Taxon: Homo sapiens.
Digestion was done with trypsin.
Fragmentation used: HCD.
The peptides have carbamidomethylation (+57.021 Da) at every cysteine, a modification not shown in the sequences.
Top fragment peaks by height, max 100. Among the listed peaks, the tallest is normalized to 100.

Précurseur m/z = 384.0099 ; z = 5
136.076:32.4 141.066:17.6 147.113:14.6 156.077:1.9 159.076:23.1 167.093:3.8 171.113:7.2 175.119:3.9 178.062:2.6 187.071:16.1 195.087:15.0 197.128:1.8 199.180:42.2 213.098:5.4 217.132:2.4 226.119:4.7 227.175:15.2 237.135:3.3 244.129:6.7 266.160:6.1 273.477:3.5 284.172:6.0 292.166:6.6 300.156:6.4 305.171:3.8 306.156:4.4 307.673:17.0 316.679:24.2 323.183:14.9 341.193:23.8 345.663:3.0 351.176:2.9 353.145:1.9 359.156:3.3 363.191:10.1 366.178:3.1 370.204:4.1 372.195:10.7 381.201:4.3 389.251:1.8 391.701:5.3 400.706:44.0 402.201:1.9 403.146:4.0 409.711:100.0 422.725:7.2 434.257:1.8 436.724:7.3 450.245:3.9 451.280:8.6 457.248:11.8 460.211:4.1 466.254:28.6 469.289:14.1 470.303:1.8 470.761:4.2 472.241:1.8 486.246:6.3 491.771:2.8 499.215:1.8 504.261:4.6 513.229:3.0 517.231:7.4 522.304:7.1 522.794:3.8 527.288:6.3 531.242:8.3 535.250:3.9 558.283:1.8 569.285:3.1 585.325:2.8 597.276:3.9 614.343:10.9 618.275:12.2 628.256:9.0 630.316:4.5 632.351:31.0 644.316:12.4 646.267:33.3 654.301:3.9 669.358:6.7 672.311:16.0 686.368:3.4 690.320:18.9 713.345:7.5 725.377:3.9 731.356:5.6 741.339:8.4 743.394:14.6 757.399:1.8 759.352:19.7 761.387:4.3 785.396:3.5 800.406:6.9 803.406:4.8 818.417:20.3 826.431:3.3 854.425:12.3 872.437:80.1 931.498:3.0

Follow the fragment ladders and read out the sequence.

In neutral form, the 5+ precursor at m/z 384.0099 has a mass of 1915.013 Da.

Take water plus a proton (19.018) as the start and read the y series from the C-terminus:
y1 147.113: +128.095 = K
y2 284.172: +137.059 = H
y3 341.193: +57.021 = G
y4 469.289: +128.096 = K
y5 632.351: +163.062 = Y
y6 761.387: +129.036 = E
y7 818.417: +57.030 = G
y8 931.498: +113.081 = L/I
End of the y ladder to MH+: 984.52 = residues not identified by this step

In the b series, reading runs from the N-terminus and begins at a proton (1.007):
b2 227.175: +226.168 = possibly L/I + L/I
b? 585.325: +358.150 = residues not identified by this step
b? 686.368: +101.043 = T
b? 743.394: +57.026 = G
b? 872.437: +129.043 = E

Given the precursor mass, the b ion at 872.437 and the y ion at 931.498 break bonds that are 113.09 apart: L/I

So far the sequence reads <226.168><358.150>TGELLGEYKGHK, with masses in place of the unread parts. Any L could be I.

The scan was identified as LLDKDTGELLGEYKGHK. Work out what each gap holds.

The gap of 226.168 is LL, calculated 226.168.
The gap of 358.150 is DKD, calculated 358.149.
Its calculated mass is 1915.005 Da, and the precursor gives 1915.013.

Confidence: secure, 99%
Fragment annotation:
mz,ion
136.076,imm. Y
141.066,internal-TG-H2O
147.113,y1
159.076,internal-TG
167.093,internal-GH-CO
171.113,internal-LG
187.071,internal-GE
195.087,internal-GH
199.180,a2
227.175,b2
244.129,internal-DK
266.160,y2-H2O
273.477,y7^3
284.172,y2
292.166,internal-YK
300.156,internal-GEL
316.679,y5^2
323.183,y3-H2O
341.193,y3
359.156,internal-DKD
363.191,b7-H2O^2
381.201,y6^2
400.706,y7-H2O^2
402.201,internal-KDTG
403.146,internal-DTGE
409.711,y7^2
436.724,b8^2
451.280,y4-H2O
457.248,y8-H2O^2
466.254,y8^2
469.289,y4
472.241,internal-LDKD
486.246,internal-YKGH
522.794,y9^2
585.325,b5
632.351,y5
686.368,b6
725.377,b7-H2O
743.394,b7
761.387,y6
800.406,y7-H2O
818.417,y7
854.425,b8-H2O
872.437,b8
931.498,y8